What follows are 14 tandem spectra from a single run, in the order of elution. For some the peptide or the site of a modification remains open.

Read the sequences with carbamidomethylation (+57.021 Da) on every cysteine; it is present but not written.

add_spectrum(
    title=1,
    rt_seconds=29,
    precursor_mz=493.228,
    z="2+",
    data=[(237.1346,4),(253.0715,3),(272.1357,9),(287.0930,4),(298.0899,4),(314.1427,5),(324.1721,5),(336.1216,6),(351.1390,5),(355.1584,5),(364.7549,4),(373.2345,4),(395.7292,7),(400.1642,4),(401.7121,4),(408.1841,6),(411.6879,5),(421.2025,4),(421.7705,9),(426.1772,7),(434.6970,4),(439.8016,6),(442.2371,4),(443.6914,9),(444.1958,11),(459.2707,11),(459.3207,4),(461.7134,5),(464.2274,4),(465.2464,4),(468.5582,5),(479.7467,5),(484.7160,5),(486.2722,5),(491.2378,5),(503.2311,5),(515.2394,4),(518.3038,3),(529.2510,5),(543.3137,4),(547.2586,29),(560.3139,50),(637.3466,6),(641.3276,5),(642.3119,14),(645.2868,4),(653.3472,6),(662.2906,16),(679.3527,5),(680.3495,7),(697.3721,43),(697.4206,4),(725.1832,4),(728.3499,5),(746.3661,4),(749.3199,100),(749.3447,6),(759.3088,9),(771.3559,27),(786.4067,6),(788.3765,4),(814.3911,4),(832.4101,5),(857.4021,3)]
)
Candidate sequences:
1. VHSDGWER (confidence 45%)
Peak labels:
  237.1346 b2
  324.1721 b3
  434.6970 y7-H2O++
  443.6914 y7++
  484.7160 precursor-NH3++
  529.2510 y4-H2O
  547.2586 y4
  662.2906 y5
  749.3199 y6

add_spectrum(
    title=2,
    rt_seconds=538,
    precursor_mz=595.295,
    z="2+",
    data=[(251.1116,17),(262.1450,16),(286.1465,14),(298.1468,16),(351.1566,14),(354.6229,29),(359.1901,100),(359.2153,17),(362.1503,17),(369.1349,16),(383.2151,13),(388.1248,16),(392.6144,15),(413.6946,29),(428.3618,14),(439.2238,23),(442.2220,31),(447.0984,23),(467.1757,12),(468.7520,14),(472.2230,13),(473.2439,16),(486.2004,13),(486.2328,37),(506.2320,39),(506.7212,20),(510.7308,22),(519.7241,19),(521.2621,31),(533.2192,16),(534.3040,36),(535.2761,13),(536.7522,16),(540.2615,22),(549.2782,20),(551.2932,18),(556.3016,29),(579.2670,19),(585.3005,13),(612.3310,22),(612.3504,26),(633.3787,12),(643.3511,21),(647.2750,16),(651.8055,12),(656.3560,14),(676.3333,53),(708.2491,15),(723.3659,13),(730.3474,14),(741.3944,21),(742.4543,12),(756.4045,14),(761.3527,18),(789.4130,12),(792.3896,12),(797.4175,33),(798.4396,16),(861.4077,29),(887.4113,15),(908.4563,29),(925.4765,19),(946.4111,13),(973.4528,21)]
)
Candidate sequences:
1. VTQGQGLM[Oxidation]PDK (confidence 60%)
Peak labels:
  262.1450 y2
  359.1901 y3
  486.2328 y9-H2O++
  506.2320 y4
  536.7522 y10-H2O++
  612.3310 y6-CH4SO
  676.3333 y6
  797.4175 y8-CH4SO
  861.4077 y8
  925.4765 y9-CH4SO

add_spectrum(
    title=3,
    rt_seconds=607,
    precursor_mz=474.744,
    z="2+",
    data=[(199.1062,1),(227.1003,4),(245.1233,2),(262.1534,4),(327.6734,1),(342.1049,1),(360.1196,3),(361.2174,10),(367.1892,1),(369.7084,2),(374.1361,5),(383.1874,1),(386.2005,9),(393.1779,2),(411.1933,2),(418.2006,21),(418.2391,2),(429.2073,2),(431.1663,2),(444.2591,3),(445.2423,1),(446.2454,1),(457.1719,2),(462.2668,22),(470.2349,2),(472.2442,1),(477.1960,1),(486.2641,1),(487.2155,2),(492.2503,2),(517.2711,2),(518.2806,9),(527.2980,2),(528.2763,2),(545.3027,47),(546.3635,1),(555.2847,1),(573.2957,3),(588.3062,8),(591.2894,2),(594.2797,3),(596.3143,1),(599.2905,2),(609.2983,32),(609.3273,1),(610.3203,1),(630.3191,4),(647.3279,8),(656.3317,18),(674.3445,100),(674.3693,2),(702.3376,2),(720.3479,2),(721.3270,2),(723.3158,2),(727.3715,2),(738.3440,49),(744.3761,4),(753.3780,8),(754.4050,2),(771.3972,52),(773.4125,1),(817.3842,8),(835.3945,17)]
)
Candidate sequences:
1. IPEM[Oxidation]TVSR (confidence 99%)
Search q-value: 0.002; Residues the ladder does not order: S7-R8
Peak labels:
  245.1233 y2-NH3
  262.1534 y2
  361.2174 y3
  374.1361 int PEM[Oxidation]
  386.2005 y7-CH4SO++
  418.2006 y7++
  444.2591 y4-H2O
  445.2423 y4-NH3
  462.2668 y4
  477.1960 int EM[Oxidation]TV
  487.2155 b4
  545.3027 y5-CH4SO
  591.2894 y5-H2O
  609.2983 y5
  674.3445 y6-CH4SO
  721.3270 y6-NH3
  738.3440 y6
  771.3972 y7-CH4SO
  817.3842 y7-H2O
  835.3945 y7

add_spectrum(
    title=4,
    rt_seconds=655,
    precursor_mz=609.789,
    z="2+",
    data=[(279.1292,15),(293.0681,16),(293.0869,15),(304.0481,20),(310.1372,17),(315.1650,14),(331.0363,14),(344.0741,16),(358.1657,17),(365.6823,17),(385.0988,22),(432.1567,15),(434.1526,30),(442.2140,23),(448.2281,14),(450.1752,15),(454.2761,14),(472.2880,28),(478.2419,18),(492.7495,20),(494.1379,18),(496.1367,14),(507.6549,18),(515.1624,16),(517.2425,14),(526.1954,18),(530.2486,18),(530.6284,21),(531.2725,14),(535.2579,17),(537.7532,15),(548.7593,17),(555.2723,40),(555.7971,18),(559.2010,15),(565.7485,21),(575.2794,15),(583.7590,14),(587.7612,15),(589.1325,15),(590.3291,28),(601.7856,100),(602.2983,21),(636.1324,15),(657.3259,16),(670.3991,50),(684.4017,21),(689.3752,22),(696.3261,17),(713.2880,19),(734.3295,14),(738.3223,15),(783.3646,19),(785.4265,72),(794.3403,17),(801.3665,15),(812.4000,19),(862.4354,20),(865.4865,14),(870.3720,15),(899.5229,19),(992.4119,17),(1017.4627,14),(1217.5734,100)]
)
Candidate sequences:
1. CCLDGVRPNK (confidence 45%)
Peak labels:
  293.0681 a2
  434.1526 b3
  670.3991 y6
  785.4265 y7

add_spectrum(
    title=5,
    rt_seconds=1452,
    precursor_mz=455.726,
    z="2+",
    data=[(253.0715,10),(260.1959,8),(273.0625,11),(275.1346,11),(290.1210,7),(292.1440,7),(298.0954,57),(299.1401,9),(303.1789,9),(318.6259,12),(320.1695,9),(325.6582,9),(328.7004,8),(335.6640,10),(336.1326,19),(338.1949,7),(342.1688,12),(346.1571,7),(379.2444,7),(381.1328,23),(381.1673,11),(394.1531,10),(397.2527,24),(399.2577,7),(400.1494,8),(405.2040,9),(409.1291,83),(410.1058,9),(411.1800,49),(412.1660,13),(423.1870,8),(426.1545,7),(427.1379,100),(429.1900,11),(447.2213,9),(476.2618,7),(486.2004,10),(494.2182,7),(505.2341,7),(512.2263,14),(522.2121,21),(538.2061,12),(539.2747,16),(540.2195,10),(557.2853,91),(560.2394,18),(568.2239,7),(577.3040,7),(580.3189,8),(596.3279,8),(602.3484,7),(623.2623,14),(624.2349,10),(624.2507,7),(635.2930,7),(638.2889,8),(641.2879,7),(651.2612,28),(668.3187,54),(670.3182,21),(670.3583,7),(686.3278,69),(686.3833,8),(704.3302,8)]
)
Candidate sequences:
1. [Gln->pyro-Glu]-QELCHIK (confidence 65%)
Peak labels:
  260.1959 y2
  379.2444 y3-H2O
  397.2527 y3
  447.2213 precursor-NH3++
  539.2747 y4-H2O
  557.2853 y4
  623.2623 a5
  651.2612 b5
  670.3583 y5

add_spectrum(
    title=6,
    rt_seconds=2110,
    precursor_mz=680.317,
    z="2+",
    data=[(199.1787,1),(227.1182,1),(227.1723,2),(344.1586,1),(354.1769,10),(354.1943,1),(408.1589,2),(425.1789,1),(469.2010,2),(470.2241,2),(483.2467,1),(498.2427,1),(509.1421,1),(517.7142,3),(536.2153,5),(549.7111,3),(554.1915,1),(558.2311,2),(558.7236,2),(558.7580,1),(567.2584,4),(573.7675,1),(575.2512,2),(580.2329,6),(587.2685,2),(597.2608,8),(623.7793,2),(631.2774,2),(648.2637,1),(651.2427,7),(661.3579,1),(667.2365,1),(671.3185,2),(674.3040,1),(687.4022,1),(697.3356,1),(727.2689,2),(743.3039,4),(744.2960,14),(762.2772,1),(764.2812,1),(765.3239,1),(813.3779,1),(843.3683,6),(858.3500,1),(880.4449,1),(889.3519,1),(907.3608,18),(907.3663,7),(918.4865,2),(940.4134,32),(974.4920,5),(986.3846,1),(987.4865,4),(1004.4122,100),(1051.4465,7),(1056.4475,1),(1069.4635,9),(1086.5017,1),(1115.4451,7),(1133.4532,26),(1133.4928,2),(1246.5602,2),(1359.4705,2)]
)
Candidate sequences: no reliable match

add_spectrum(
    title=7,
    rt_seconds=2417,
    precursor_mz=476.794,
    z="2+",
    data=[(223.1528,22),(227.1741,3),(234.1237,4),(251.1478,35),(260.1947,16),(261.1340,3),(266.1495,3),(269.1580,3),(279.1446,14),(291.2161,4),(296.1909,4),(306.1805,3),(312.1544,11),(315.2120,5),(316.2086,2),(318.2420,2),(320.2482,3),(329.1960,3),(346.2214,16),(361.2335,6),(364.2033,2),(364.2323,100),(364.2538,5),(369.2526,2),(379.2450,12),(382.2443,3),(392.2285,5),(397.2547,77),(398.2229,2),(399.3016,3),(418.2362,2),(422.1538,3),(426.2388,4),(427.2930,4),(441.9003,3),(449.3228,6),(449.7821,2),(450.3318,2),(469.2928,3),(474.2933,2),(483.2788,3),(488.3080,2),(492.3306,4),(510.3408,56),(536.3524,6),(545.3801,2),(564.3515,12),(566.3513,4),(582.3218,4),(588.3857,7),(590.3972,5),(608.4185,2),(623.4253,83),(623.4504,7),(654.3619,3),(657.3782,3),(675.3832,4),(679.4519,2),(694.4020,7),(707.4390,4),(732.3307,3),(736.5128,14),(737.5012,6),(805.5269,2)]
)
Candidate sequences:
1. ESLLIHLK (confidence 95%)
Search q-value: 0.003; Residues the ladder does not order: E1-S2, L7-K8
Peak labels:
  227.1741 int LL
  260.1947 y2
  312.1544 b3-H2O
  364.2323 int LIH
  379.2450 y3-H2O
  397.2547 y3
  427.2930 int SLLI
  492.3306 y4-H2O
  510.3408 y4
  623.4253 y5
  675.3832 b6-H2O
  736.5128 y6
  805.5269 y7-H2O

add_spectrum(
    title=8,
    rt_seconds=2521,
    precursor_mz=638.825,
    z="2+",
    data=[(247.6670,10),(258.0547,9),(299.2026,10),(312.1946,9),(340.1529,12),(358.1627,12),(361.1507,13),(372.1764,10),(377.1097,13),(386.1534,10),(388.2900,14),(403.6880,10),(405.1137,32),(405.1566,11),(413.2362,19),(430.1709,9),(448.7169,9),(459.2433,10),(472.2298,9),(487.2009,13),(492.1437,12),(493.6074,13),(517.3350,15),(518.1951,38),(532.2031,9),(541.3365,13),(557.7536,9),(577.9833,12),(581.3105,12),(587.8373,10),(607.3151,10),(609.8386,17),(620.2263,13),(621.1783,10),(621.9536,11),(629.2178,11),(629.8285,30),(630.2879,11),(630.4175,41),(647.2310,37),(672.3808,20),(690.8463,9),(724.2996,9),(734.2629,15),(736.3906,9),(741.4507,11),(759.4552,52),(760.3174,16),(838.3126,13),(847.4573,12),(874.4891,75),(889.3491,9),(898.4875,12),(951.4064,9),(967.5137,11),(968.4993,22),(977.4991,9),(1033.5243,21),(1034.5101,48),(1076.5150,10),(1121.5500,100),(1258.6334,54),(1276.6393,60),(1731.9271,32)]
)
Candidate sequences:
1. LEDECIELKK (confidence 40%)
2. LEDECLELKK (confidence 40%)
Peak labels, assuming the first:
  340.1529 b3-H2O
  358.1627 b3
  388.2900 y3
  487.2009 b4
  517.3350 y4
  532.2031 int ECIE
  629.2178 b5-H2O
  629.8285 precursor-H2O++
  630.4175 y5
  647.2310 b5
  760.3174 b6
  889.3491 b7
  1034.5101 y8
  1276.6393 precursor

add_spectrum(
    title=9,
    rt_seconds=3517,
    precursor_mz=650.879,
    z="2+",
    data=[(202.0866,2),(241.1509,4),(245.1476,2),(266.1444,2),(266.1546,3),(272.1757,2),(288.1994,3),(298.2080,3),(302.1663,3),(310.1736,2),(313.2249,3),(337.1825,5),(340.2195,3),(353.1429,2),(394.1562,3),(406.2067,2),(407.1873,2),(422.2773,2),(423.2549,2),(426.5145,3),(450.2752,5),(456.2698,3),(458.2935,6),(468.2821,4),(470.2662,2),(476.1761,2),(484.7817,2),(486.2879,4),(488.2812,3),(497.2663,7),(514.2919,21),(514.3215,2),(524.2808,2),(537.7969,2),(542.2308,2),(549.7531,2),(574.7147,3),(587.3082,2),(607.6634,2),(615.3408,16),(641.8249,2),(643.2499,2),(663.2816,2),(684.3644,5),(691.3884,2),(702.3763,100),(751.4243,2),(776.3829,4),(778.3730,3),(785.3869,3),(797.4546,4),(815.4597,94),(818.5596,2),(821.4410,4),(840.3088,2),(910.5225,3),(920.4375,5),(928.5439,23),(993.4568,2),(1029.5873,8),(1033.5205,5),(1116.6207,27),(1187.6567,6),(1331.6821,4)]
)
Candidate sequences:
1. IASTILSTPELR (confidence 99%)
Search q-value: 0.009; Residues the ladder does not order: P9-E10, L11-R12
Peak labels:
  288.1994 y2
  456.2698 y8-NH3++
  458.2935 a5
  468.2821 b5-H2O
  486.2879 b5
  497.2663 y4-NH3
  514.2919 y4
  615.3408 y5
  684.3644 y6-H2O
  702.3763 y6
  797.4546 y7-H2O
  815.4597 y7
  910.5225 y8-H2O
  928.5439 y8
  1029.5873 y9
  1116.6207 y10
  1187.6567 y11

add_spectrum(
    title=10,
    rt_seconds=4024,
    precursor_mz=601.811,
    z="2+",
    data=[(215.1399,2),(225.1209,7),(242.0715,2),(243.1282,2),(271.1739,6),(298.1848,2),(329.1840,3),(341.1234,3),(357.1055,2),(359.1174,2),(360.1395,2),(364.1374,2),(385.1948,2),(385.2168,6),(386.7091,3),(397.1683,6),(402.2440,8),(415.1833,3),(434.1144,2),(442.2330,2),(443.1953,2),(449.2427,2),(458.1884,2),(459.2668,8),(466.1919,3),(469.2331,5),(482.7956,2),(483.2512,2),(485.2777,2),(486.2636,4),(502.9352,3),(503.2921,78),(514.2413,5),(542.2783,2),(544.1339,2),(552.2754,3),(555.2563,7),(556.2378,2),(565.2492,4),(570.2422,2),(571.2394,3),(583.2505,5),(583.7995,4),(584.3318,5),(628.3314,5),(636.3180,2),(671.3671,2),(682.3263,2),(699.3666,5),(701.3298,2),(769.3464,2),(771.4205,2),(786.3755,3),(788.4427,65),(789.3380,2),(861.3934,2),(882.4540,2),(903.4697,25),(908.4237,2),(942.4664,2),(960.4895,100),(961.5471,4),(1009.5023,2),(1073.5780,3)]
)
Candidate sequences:
1. ELGDWVTNLR (confidence 98%)
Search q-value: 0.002; Residues the ladder does not order: W5-V6, N8-R10
Peak labels:
  215.1399 a2
  225.1209 b2-H2O
  271.1739 y2-NH3
  329.1840 int TNL
  385.2168 y3-NH3
  397.1683 b4-H2O
  402.2440 y3
  415.1833 b4
  485.2777 y4-H2O
  486.2636 y4-NH3
  503.2921 y4
  583.2505 b5-H2O
  682.3263 b6-H2O
  771.4205 y6-NH3
  788.4427 y6
  903.4697 y7
  960.4895 y8
  1073.5780 y9

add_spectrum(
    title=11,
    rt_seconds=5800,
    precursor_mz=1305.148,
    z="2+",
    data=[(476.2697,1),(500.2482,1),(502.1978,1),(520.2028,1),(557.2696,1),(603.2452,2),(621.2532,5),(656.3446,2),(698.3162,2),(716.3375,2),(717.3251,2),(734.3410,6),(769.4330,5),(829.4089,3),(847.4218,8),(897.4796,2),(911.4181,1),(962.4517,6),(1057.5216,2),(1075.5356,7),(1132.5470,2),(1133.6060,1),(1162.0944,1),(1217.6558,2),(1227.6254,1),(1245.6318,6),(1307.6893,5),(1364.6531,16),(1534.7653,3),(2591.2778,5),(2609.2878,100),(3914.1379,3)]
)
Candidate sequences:
1. TDATMTILDIGLPTGFEVEETDLK (confidence 90%)
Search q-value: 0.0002; Residues the ladder does not order: T1-M5, P13-E20, T21-K24
Peak labels:
  476.2697 y4
  502.1978 b5-H2O
  520.2028 b5
  603.2452 b6-H2O
  621.2532 b6
  716.3375 b7-H2O
  717.3251 y6-NH3
  734.3410 b7
  829.4089 b8-H2O
  847.4218 b8
  962.4517 b9
  1057.5216 b10-H2O
  1075.5356 b10
  1132.5470 b11
  1227.6254 b12-H2O
  1245.6318 b12
  1364.6531 y12
  1534.7653 y14
  2609.2878 precursor

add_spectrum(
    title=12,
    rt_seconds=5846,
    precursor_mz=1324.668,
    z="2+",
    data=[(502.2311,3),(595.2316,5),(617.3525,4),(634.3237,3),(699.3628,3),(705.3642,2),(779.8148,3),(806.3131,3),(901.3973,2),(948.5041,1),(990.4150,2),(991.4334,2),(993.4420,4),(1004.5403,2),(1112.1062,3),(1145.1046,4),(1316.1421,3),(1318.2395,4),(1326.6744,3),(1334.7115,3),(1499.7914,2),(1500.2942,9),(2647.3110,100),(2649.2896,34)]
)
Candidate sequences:
1. LSCMAAGDLAPINAFIGGLAAQEVMK (confidence 60%)
Peak labels:
  634.3237 y5
  705.3642 y6
  806.3131 b8
  901.3973 b9-H2O
  1316.1421 precursor-NH3++
  1334.7115 y13

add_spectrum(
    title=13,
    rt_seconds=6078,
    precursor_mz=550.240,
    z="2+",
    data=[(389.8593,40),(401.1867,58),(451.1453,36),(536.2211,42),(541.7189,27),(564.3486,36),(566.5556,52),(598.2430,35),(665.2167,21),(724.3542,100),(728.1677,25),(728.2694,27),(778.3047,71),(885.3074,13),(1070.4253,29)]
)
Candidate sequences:
1. CSQCGKGFR (confidence 55%)
Peak labels:
  541.7189 precursor-NH3++
  724.3542 y6
  778.3047 b7

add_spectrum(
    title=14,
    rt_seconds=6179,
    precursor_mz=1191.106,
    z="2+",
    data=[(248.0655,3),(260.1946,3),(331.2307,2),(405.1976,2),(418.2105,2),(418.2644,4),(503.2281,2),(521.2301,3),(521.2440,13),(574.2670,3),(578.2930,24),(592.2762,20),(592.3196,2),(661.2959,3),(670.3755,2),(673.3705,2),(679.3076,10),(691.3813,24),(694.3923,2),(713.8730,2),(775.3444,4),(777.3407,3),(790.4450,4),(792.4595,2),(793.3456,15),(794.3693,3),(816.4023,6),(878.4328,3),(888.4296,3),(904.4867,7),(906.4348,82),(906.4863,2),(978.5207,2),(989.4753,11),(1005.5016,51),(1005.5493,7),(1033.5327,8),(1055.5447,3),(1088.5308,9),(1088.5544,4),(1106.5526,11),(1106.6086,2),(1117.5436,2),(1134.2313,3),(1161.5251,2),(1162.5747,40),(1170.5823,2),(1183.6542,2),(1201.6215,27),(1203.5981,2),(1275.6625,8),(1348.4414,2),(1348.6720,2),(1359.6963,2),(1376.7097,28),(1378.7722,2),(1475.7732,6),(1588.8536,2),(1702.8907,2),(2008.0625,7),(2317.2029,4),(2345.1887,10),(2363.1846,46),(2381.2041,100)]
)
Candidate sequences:
1. VFSM[Oxidation]ANNIVNIEENVICSALK (confidence 90%)
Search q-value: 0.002; Residues the ladder does not order: V1-N10, L20-K21
Peak labels:
  260.1946 y2
  331.2307 y3
  418.2644 y4
  578.2930 y5
  673.3705 y6-H2O
  691.3813 y6
  790.4450 y7
  904.4867 y8
  1033.5327 y9
  1088.5308 b10-H2O
  1162.5747 y10
  1275.6625 y11
  1348.6720 b12

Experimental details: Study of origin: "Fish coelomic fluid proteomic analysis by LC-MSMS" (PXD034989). Digestion: trypsin. Instrument used: timsTOF Pro.